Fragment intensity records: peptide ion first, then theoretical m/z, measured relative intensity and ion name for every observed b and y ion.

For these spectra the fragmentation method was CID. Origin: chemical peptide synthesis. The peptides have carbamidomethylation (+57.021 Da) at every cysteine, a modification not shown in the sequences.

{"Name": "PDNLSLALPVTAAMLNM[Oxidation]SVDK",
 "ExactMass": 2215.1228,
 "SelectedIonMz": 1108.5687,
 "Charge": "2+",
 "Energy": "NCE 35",
 "mz": [327.130, 440.214, 527.246, 595.276, 640.330, 648.320, 709.319, 711.367, 822.403, 824.451, 921.504, 945.507, 953.443, 1002.529, 1020.572, 1024.480, 1060.042, 1095.517, 1192.657, 1196.565, 1263.694, 1295.633, 1392.686, 1394.735, 1505.770, 1507.819, 1576.807, 1689.891, 1776.923],
 "y": [2.0, 5.0, 1.0, 3.0, 3.0, 1.0, 3.0, 9.0, 3.0, 20.0, 2.0, 1.0, 4.0, 8.0, 3.0, 7.0, 1.0, 5.0, 2.0, 8.0, 2.0, 2.0, 100.0, 13.0, 17.0, 5.0, 12.0, 3.0, 3.0],
 "label": ["b3", "b4", "b5", "y5", "b6", "y12++", "y6", "b7", "y7", "b8", "b9", "y18++", "y8", "y19++", "b10", "y9", "y20++", "y10", "b12", "y11", "b13", "y12", "y13", "b14", "y14", "b15", "y15", "y16", "y17"]}

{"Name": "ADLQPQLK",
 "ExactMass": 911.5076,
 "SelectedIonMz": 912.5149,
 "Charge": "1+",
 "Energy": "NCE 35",
 "mz": [260.197, 428.214, 485.308, 525.267, 613.367, 653.325, 726.451, 766.409],
 "y": [1.0, 2.0, 100.0, 7.0, 1.0, 4.0, 78.0, 15.0],
 "label": ["y2", "b4", "y4", "b5", "y5", "b6", "y6", "b7"]}

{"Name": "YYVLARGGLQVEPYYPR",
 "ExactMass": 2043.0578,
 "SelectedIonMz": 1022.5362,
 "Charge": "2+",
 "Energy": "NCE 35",
 "mz": [327.134, 426.202, 435.235, 497.279, 561.309, 582.806, 598.298, 610.324, 695.351, 717.878, 723.891, 753.397, 766.425, 805.422, 809.939, 823.446, 824.394, 859.473, 880.468, 886.954, 923.462, 941.005, 993.552, 1051.521, 1121.610, 1164.605, 1220.679, 1221.626, 1278.648, 1349.721, 1446.774, 1609.837, 1772.901, 1869.953],
 "y": [4.0, 3.0, 3.0, 2.0, 2.0, 2.0, 2.0, 2.0, 100.0, 3.0, 2.0, 2.0, 12.0, 1.0, 5.0, 1.0, 9.0, 2.0, 2.0, 2.0, 8.0, 4.0, 6.0, 4.0, 6.0, 4.0, 10.0, 10.0, 34.0, 93.0, 2.0, 5.0, 9.0, 2.0],
 "label": ["b2", "b3", "y3", "b9++", "b10++", "y9++", "y4", "b5", "y5", "y12++", "b13++", "y13++", "b6", "b14++", "y14++", "b7", "y6", "y15++", "b8", "b15++", "y7", "y16++", "b9", "y8", "b10", "y9", "b11", "y10", "y11", "b12", "b13", "b14", "b15", "b16"]}

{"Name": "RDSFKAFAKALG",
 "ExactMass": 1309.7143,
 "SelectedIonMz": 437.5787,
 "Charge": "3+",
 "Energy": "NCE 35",
 "mz": [189.123, 253.622, 260.160, 272.135, 303.684, 317.669, 339.203, 353.188, 359.167, 388.255, 403.250, 426.722, 459.293, 462.240, 476.784, 506.236, 520.300, 526.288, 561.806, 577.814, 606.361, 618.348, 634.331, 677.398, 705.368, 923.473],
 "y": [6.3, 3.2, 1.6, 17.5, 15.9, 4.8, 20.6, 52.4, 12.7, 22.2, 100.0, 25.4, 57.1, 9.5, 6.3, 79.3, 23.8, 68.3, 42.8, 7.9, 68.3, 15.9, 63.5, 47.6, 6.3, 3.2],
 "label": ["y2", "b4++", "y3", "b2", "y6++", "b5++", "y7++", "b6++", "b3", "y4", "y8++", "b7++", "y5", "b8++", "y9++", "b4", "y10++", "b9++", "b10++", "y11++", "y6", "b11++", "b5", "y7", "b6", "b8"]}

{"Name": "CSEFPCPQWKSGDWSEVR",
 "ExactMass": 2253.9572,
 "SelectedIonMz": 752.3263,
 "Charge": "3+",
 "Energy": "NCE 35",
 "mz": [248.070, 274.187, 377.113, 490.262, 524.181, 532.262, 621.234, 625.302, 676.341, 689.331, 704.295, 732.805, 737.857, 781.264, 790.319, 791.368, 817.873, 848.390, 866.399, 935.422, 939.933, 991.396, 1004.455, 1006.376, 1040.930, 1047.971, 1063.517, 1192.455],
 "y": [3.0, 1.0, 10.0, 2.0, 8.0, 4.0, 1.0, 2.0, 6.0, 1.0, 5.0, 2.0, 7.0, 2.0, 5.0, 3.0, 5.0, 2.0, 100.0, 4.0, 33.0, 2.0, 21.0, 2.0, 1.0, 4.0, 1.0, 1.0],
 "label": ["b2", "y2", "b3", "y4", "b4", "y9++", "b5", "y10++", "y5", "y11++", "b11++", "b12++", "y12++", "b6", "b13++", "y6", "y13++", "y7", "y14++", "y8", "y15++", "b16++", "y16++", "b8", "b17++", "y17++", "y9", "b9"]}

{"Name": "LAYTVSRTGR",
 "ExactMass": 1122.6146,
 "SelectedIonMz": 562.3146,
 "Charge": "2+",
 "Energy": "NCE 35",
 "mz": [175.119, 185.128, 232.140, 288.664, 333.188, 338.198, 348.192, 388.722, 449.239, 470.254, 475.259, 489.289, 505.773, 548.308, 576.321, 635.340, 675.390, 776.437, 791.441, 892.489, 939.501, 949.510, 1010.538],
 "y": [14.6, 14.6, 9.8, 6.1, 32.9, 8.5, 11.0, 25.6, 17.1, 100.0, 3.7, 8.5, 59.8, 4.9, 26.8, 1.2, 19.5, 24.4, 21.9, 6.1, 11.0, 39.0, 2.4],
 "label": ["y1", "b2", "y2", "y5++", "y3", "y6++", "b3", "y7++", "b4", "y8++", "b9++", "y4", "y9++", "b5", "y5", "b6", "y6", "y7", "b7", "b8", "y8", "b9", "y9"]}

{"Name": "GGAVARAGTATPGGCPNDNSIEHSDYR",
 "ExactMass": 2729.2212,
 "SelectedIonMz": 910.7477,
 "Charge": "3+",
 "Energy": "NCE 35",
 "mz": [338.182, 339.154, 453.209, 457.246, 503.733, 512.294, 540.241, 560.755, 583.331, 618.268, 640.353, 642.809, 677.300, 691.336, 723.816, 741.400, 748.357, 803.831, 806.343, 812.437, 832.342, 860.853, 862.892, 913.485, 919.427, 959.903, 962.950, 995.421, 1006.459, 1010.538, 1027.471, 1045.945, 1067.559, 1074.456, 1096.001, 1109.974, 1120.502, 1124.581, 1139.517, 1188.025, 1197.030, 1223.544, 1235.529, 1278.562, 1284.611, 1349.572, 1446.624, 1495.707, 1610.734],
 "y": [40.0, 8.0, 3.0, 1.0, 2.0, 4.0, 8.0, 13.0, 3.0, 2.0, 4.0, 3.0, 14.0, 3.0, 26.0, 3.0, 2.0, 9.0, 30.0, 12.0, 4.0, 5.0, 2.0, 5.0, 4.0, 7.0, 2.0, 2.0, 6.0, 2.0, 3.0, 2.0, 3.0, 2.0, 12.0, 6.0, 9.0, 7.0, 4.0, 16.0, 100.0, 2.0, 4.0, 6.0, 17.0, 2.0, 14.0, 1.0, 8.0],
 "label": ["y2", "y5++", "y3", "b11++", "y8++", "b6", "y4", "y9++", "b7", "y10++", "b8", "b15++", "y5", "b16++", "y12++", "b9", "b17++", "y13++", "y6", "b10", "y14++", "y15++", "b19++", "b11", "y7", "y17++", "b21++", "y18++", "y8", "b12", "b22++", "y19++", "b13", "y20++", "b23++", "y21++", "y9", "b14", "b24++", "y22++", "b25++", "y23++", "y10", "b26++", "b15", "y11", "y12", "b17", "b18"]}